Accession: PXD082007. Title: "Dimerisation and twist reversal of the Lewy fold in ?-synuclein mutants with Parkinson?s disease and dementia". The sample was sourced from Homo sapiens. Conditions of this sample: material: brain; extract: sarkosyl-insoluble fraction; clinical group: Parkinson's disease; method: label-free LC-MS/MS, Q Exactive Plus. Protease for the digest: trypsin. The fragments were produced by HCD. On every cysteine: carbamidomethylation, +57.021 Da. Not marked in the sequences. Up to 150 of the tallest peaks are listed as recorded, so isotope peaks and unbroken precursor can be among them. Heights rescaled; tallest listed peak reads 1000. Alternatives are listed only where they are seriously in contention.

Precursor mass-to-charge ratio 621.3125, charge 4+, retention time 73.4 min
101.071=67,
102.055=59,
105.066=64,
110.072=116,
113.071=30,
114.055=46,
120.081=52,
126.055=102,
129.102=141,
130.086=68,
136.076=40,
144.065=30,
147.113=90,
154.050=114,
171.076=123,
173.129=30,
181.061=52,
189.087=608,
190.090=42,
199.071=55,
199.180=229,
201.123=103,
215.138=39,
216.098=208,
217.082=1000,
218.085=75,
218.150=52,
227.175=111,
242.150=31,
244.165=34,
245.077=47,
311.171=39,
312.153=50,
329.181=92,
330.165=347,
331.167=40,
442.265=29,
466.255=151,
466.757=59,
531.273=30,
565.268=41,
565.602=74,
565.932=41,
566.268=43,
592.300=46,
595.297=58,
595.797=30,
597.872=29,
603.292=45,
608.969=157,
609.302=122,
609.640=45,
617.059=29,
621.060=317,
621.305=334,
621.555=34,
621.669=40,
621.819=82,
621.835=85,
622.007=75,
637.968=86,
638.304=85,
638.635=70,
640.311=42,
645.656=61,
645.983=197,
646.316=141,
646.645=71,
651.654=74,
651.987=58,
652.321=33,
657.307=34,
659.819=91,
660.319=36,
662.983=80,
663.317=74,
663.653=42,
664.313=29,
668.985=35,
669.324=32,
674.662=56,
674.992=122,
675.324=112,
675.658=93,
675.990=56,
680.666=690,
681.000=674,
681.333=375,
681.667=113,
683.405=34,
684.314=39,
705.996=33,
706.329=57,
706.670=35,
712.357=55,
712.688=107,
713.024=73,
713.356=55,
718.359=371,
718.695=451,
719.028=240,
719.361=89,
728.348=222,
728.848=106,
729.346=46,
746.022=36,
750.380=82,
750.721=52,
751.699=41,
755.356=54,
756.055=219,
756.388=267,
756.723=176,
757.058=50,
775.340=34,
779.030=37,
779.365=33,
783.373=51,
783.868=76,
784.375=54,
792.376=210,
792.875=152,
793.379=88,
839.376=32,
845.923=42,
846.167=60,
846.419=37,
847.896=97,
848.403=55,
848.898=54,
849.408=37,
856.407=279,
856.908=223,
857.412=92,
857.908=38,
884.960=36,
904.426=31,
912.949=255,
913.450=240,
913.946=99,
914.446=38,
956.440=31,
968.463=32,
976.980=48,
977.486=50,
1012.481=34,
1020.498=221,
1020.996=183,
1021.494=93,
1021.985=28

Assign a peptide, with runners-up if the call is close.
SELLSQLQQHEEESRAQRDAK
Confidence in the match: secure

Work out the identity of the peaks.
b2 (217.082), y17+++ (680.666), y17+++ isotope (681.000), a2 (189.087), y18+++ isotope (718.695), y17+++ 2nd isotope (681.333), y18+++ (718.359), b3 (330.165), y14++ (856.407), y19+++ isotope (756.388), y15++ (912.949), y15++ isotope (913.450), y18+++ 2nd isotope (719.028), int(LL-CO) (199.180), y14++ isotope (856.908), y12++ (728.348), y17++ (1020.498), y19+++ (756.055), y13++ (792.376), int(SQ) (216.098), y17++ isotope (1020.996), y19+++ 2nd isotope (756.723), y15+++ (608.969), y13++ isotope (792.875), y8++ (466.255), y1-H2O (129.102), y15+++ isotope (609.302), immonium H (110.072), y17+++ 3rd isotope (681.667), int(LL) (227.175), y12++ isotope (728.848), y2-NH3 (201.123), y15++ 2nd isotope (913.946), y14-NH3++ (847.896), y17++ 2nd isotope (1021.494), y14++ 2nd isotope (857.412), int(LSQ) (329.181), y11++ (659.819), y1 (147.113), y18+++ 3rd isotope (719.361), y13++ 2nd isotope (793.379), y13-NH3++ (783.868), b2 isotope (218.085), y16+++ (651.654), y1-NH3 (130.086), immonium Q (101.071), y8++ isotope (466.757), immonium E (102.055), y16+++ isotope (651.987), y10++ (595.297), y14-NH3++ isotope (848.403), b2-H2O (199.071), y14-NH3++ 2nd isotope (848.898), y13-NH3++ isotope (784.375), y2 (218.150), y13-H2O++ (783.373), y16++ isotope (977.486), b3-H2O (312.153), y19+++ 3rd isotope (757.058), y16++ (976.980), y12++ 2nd isotope (729.346), y15+++ 2nd isotope (609.640), a2 isotope (190.090), b3 isotope (331.167), y8+++ (311.171), y14++ 3rd isotope (857.908), y15++ 3rd isotope (914.446), y11++ isotope (660.319), y16+++ 2nd isotope (652.321), y16-NH3++ (968.463), int(QL) (242.150), y10++ isotope (595.797), int(LLSQ) (442.265), precursor-NH3++++ (617.059)

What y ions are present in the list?
y1, y2, y8, y10, y11, y12, y13, y14, y15, y16, y17, y18 and y19.

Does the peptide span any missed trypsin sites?
2 in total, after R15 and R18.

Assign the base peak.
The peak at m/z 217.082 comes from b2, that is, the first 2 residues (SE), charge 1+.

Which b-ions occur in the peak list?
b2 and b3.